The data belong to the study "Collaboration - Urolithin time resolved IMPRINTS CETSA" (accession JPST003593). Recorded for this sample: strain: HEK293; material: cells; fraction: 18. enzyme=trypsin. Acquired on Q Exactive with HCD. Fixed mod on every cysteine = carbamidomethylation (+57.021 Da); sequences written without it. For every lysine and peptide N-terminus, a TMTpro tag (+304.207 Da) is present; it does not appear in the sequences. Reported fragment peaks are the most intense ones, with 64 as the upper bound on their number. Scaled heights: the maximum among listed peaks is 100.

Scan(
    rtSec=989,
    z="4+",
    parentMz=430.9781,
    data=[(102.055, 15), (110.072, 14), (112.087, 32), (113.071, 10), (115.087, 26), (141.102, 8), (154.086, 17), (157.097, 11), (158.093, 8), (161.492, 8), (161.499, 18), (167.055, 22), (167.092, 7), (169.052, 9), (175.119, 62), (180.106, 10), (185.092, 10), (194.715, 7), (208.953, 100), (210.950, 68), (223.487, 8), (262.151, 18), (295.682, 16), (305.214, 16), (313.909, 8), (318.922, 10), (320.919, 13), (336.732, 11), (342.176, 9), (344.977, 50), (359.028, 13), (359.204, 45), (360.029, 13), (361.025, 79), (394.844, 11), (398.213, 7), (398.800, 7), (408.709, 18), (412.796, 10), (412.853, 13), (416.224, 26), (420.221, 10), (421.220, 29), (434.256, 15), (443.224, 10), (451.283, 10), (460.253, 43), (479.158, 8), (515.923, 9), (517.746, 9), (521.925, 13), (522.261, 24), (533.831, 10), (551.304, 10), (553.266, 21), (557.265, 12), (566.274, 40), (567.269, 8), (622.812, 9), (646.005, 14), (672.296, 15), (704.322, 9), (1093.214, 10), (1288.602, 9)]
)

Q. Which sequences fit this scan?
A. ERPSSREDTPSR (secure)

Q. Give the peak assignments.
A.
102.055  imm. E
112.087  imm. R-17
158.093  y1-17
175.119  y1
180.106  y3^2
262.151  y2
295.682  b2^2
305.214  cleaved tag
342.176  y3-17
359.204  y3
421.220  b8^3
434.256  b1
443.224  y4-17
460.253  y4
517.746  y9^2
557.265  y5-18
566.274  y10^2
622.812  b8-17^2
672.296  internal PSSRED
704.322  y6

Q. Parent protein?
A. Tight junction protein 2 (TJP2, Q9UDY2), residues 437 to 448.

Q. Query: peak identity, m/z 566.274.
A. The ion y10^2 gives the peak at m/z 566.274; it corresponds to the last 10 residues (PSSREDTPSR), charge 2+.

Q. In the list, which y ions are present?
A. y1, y2, y3, y4, y6, y9 and y10.